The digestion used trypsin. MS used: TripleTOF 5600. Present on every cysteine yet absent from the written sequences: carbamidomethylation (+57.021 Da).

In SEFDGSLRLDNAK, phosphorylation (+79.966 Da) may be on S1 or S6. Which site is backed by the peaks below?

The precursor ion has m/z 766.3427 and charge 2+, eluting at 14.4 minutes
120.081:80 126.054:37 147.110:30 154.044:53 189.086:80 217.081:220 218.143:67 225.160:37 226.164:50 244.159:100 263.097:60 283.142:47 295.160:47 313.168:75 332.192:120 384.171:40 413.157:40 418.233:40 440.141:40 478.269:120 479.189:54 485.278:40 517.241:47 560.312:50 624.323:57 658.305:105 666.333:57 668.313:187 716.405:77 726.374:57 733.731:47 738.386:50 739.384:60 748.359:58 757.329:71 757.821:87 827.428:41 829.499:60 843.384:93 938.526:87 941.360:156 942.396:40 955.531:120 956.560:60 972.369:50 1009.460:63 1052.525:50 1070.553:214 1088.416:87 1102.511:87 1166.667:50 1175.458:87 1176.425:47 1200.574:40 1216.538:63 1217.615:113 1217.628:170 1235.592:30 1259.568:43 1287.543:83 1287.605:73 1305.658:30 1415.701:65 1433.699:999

The modified site is S6, giving SEFDGS(ph)LRLDNAK. S6 fits b(2) at 217.081 and y(11)^2+ at 658.305; the alternative, S1, fails to.

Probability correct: 99%
Interpreted peaks: Imm-F = 120.081, a(2) = 189.086, b(2) = 217.081, y(3) = 332.192, y(9)-98^2+ = 478.269, y(5) = 560.312, y(11)^2+ = 658.305, y(6) = 716.405, precursor-18^2+ = 757.329, precursor-17^2+ = 757.821, y(7) = 829.499, y(9)-98 = 955.531, b(8) = 972.369, y(10)-98 = 1070.553, b(10)-98 = 1102.511, b(11)-98 = 1216.538, y(11)-98 = 1217.628, b(12)-98 = 1287.605